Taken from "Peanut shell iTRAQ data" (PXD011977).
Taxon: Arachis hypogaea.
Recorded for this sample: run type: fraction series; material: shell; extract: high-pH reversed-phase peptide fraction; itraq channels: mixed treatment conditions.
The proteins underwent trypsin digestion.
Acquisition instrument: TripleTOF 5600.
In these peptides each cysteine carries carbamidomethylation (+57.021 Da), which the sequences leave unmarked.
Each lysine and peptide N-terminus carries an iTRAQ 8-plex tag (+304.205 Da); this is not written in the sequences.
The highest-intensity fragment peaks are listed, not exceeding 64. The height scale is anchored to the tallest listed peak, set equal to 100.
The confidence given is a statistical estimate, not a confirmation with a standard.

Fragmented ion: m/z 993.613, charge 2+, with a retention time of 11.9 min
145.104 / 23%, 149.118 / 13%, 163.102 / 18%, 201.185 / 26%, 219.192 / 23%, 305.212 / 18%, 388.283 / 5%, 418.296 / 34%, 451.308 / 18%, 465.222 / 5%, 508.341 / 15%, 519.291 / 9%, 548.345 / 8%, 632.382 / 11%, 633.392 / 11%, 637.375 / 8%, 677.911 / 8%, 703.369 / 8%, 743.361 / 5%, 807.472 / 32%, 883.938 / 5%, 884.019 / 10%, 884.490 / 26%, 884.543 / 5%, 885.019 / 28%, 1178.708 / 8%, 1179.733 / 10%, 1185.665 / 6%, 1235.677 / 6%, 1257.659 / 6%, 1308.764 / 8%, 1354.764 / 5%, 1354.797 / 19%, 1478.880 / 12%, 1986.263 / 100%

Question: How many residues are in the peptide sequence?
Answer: Peptide length = 10 residues.

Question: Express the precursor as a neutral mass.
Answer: A neutral mass of 1985.211 Da follows from (m/z − 1.00728) × 2.

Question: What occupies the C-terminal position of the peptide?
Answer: K (lysine).

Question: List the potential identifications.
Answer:
  IVDKDEGLGK (95%)

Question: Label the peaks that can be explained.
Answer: b1 (418.296) | y5 (807.472) | y7 (1354.797) | cleaved tag (305.212) | y2 (508.341) | b8 (1478.880) | b3 (632.382) | b5 (1179.733) | y7^2 (677.911) | b6 (1308.764)

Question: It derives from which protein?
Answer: Outer envelope pore protein (DS421_19g661410, A0A6B9VCL1), residues 341 to 350 (shared; other genes: 2).

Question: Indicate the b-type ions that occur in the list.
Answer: b1, b3, b5, b6 and b8.

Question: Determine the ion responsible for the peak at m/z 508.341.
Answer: The signal at m/z 508.341 corresponds to y2, namely the last 2 residues (GK), charge 1+.

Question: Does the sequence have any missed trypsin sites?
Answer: Yes: after K4 (1 in all).